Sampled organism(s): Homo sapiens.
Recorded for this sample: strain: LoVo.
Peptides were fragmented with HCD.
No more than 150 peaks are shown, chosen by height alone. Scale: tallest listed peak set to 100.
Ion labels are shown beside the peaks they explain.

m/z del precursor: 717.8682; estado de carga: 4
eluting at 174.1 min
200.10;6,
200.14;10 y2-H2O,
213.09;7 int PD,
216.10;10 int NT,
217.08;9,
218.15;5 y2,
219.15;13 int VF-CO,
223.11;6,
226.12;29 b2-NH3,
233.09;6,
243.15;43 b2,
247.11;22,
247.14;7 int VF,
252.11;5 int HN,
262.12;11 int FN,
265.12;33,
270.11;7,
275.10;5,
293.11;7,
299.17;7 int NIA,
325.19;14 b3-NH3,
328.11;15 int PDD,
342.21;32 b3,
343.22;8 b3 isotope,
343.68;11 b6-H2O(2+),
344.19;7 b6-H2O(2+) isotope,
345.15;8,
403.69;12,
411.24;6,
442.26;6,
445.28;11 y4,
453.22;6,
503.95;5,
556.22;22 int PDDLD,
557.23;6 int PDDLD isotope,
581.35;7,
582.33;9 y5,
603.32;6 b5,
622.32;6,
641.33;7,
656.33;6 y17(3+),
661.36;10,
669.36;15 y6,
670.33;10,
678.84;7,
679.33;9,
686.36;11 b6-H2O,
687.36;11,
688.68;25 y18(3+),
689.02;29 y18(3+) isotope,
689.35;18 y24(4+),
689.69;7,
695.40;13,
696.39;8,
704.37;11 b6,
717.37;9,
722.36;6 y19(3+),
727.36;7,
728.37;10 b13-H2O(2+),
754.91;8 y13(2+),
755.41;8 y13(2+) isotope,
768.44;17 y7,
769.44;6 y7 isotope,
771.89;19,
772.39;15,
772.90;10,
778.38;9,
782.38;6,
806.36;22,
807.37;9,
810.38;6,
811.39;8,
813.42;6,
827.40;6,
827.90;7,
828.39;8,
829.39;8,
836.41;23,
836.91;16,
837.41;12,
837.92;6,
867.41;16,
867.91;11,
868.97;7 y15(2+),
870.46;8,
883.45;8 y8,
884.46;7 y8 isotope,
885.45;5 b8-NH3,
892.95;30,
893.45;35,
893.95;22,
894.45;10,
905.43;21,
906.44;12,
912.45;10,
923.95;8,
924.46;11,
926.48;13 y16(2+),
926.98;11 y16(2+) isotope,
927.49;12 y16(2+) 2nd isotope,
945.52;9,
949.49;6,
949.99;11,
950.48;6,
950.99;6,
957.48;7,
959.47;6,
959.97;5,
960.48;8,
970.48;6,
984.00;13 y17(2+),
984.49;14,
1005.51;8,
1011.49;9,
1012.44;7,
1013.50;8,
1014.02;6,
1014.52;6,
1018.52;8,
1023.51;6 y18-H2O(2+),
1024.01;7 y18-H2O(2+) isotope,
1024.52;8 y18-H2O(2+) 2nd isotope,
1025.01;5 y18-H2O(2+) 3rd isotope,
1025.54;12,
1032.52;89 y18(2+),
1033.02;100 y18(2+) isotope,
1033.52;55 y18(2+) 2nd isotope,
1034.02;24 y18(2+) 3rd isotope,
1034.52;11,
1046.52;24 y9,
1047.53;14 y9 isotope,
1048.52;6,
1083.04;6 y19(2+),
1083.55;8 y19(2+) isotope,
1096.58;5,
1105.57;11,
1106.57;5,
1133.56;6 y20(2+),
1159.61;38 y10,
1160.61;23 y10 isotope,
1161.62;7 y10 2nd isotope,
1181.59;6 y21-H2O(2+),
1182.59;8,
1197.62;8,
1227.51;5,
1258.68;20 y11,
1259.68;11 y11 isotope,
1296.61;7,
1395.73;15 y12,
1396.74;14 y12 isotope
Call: (carb)-AKVFNTTPDDLDLHVIYDVSHNIAK (firm)
Molecular formula: C128H198N34O41; Precursor mass error: -0.6 ppm; Backbone bonds with an ion: 20 of 24